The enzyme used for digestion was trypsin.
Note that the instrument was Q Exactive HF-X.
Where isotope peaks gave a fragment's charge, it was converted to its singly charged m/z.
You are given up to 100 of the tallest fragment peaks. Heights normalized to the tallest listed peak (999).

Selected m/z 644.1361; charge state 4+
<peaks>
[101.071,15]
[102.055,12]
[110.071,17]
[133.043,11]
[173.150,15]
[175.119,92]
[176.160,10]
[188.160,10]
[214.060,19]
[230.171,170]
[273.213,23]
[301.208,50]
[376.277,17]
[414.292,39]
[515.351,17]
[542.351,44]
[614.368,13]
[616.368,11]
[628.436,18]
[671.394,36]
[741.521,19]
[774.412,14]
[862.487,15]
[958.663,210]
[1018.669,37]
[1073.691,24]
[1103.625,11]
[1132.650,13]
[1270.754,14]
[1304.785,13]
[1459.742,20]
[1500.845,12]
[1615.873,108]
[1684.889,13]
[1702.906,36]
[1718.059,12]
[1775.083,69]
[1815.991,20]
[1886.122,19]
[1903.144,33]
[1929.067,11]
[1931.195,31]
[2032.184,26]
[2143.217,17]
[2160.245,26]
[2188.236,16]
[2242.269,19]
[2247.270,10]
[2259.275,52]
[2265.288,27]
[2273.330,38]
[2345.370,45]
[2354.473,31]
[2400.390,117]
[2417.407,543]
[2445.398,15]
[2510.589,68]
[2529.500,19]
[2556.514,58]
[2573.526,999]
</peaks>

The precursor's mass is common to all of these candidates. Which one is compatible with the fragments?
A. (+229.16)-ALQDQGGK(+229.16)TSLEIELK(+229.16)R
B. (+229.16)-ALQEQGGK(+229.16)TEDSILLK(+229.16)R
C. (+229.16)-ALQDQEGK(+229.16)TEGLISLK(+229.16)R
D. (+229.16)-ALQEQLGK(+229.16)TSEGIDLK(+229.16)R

B = (+229.16)-ALQEQGGK(+229.16)TEDSILLK(+229.16)R.

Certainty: 0.99
Fragment matches:
| m/z | ion |
|---|---|
| 2573.526 | precursor |
| 958.663 | y6 |
| 230.171 | whole tag |
| 1615.873 | b11 |
| 175.119 | y1 |
| 1775.083 | y12 |
| 301.208 | b1 |
| 542.351 | b3 |
| 414.292 | b2 |
| 2273.330 | y16 |
| 1702.906 | b12 |
| 671.394 | b4 |
| 1903.144 | y13 |
| 2160.245 | y15 |
| 2032.184 | y14 |
| 1073.691 | y7 |
| 273.213 | a1 |
| 1815.991 | b13 |
| 741.521 | y4-NH3 |
| 1886.122 | y13-NH3 |
| 628.436 | y3-NH3 |
| 515.351 | y2-NH3 |
| 2143.217 | y15-NH3 |
| 101.071 | immonium Q |
| 1270.754 | b8 |
| 1684.889 | b12-H2O |
| 1718.059 | y11 |
| 102.055 | immonium E |
| 1500.845 | b10 |
| 1929.067 | b14 |